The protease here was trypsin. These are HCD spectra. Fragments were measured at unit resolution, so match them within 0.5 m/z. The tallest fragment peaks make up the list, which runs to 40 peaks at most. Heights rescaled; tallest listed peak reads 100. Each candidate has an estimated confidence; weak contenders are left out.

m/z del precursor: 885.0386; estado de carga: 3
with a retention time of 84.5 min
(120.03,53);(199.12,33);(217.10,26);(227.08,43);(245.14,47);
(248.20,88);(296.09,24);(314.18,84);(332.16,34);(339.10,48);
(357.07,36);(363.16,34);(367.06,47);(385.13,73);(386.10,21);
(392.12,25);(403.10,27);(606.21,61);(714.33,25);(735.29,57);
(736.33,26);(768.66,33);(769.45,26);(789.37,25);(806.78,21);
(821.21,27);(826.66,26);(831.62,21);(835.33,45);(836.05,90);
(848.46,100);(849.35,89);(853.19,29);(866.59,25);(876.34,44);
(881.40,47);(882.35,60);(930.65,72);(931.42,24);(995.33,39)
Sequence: EDSAFDEYC(+57.02)NK(+57.02)NQFLENEDTK [70%]; or other [30%]
What each peak is: 848.46 (y7), 248.20 (y2), 385.13 (b4-18), 930.65 (y14(2+)), 606.21 (y5), 735.29 (y6), 120.03 (imm F), 245.14 (b2), 227.08 (b2-18), 995.33 (y8 or y15(2+)), 332.16 (b3), 363.16 (y3), 403.10 (b4), 736.33 (y6 isotope), 217.10 (a2), 386.10 (b4-18 isotope)